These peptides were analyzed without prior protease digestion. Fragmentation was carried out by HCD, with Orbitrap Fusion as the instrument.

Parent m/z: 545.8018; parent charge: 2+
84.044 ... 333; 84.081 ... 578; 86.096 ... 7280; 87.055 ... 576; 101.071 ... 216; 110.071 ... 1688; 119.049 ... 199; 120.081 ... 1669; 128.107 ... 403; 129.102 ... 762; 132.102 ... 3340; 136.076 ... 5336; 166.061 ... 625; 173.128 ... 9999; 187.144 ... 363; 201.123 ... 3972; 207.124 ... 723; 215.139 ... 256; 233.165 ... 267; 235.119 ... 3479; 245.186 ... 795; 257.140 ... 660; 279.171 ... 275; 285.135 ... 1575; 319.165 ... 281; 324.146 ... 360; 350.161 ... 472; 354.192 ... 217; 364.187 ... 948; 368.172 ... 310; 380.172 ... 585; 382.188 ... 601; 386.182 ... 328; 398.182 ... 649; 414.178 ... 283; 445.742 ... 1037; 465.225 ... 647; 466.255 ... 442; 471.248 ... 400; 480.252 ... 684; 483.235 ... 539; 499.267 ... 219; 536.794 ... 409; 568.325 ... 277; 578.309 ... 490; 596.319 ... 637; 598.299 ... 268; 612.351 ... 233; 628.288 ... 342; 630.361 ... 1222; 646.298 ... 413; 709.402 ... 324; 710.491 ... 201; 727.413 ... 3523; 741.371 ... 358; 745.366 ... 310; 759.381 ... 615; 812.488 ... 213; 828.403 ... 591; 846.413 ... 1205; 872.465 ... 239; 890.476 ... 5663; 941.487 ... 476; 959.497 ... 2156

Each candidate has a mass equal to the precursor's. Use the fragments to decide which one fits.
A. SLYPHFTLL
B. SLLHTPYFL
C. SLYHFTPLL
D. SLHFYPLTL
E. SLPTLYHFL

A (SLYPHFTLL). Compare the matched b and y ions: 13 for A, 7 for B, 10 for C, 7 for D and 7 for E.

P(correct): 99%
Ion assignments:
* 86.10 = immonium L/I
* 110.07 = immonium H
* 120.08 = immonium F
* 132.10 = y1
* 136.08 = immonium Y
* 173.13 = a2
* 187.14 = internal TL-CO
* 201.12 = b2
* 207.12 = internal PH-CO
* 215.14 = internal TL
* 235.12 = internal PH
* 245.19 = y2
* 257.14 = internal HF-CO
* 285.14 = internal HF
* 364.19 = b3
* 368.17 = internal HFT-H2O
* 382.19 = internal PHF
* 386.18 = internal HFT
* 398.18 = internal YPH
* 445.74 = y7++
* 471.25 = b8-H2O++
* 480.25 = b8++
* 483.24 = internal PHFT
* 499.27 = internal HFTL
* 536.79 = precursor-H2O++
* 596.32 = internal PHFTL
* 598.30 = b5
* 612.35 = y5-H2O
* 630.36 = y5
* 709.40 = y6-H2O
* 727.41 = y6
* 745.37 = b6
* 828.40 = b7-H2O
* 846.41 = b7
* 872.47 = y7-H2O
* 890.48 = y7
* 941.49 = b8-H2O
* 959.50 = b8